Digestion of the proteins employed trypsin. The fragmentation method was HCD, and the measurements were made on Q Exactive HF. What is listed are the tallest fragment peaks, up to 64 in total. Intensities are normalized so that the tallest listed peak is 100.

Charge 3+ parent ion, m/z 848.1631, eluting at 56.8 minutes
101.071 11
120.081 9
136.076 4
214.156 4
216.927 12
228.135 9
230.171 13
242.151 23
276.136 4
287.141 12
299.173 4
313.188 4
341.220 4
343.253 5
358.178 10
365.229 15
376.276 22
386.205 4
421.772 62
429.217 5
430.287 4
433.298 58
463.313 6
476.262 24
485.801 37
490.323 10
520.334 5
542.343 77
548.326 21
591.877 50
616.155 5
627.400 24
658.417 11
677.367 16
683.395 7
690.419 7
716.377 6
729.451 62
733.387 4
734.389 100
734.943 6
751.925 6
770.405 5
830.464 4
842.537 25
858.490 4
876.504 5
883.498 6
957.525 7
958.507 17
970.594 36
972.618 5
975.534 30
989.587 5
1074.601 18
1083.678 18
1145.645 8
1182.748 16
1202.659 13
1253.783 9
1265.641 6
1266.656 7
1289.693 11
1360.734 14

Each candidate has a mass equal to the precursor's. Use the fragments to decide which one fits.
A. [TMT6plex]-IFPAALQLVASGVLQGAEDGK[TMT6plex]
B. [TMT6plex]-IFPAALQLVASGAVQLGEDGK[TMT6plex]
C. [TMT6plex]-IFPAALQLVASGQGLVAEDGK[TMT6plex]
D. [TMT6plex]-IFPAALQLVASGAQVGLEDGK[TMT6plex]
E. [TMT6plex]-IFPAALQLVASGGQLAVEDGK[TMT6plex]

Candidate B.

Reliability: 99%
Identified fragments: 101.071 is immonium Q | 120.081 is immonium F | 214.156 is int. LQ-CO | 228.135 is int. VQ | 230.171 is cleaved tag | 242.151 is int. LQ | 299.173 is int. AVQ | 313.188 is int. ALQ | 341.220 is int. QLV | 343.253 is b1 | 376.276 is y1 | 433.298 is y2 | 490.323 is b2 | 548.326 is y3 | 658.417 is b4 | 677.367 is y4 | 716.377 is y5-H2O | 729.451 is b5 | 734.389 is y5 | 842.537 is b6 | 957.525 is y7-H2O | 958.507 is y7-NH3 | 970.594 is b7 | 975.534 is y7 | 1074.601 is y8 | 1083.678 is b8 | 1145.645 is y9 | 1182.748 is b9 | 1202.659 is y10 | 1253.783 is b10 | 1289.693 is y11 | 1360.734 is y12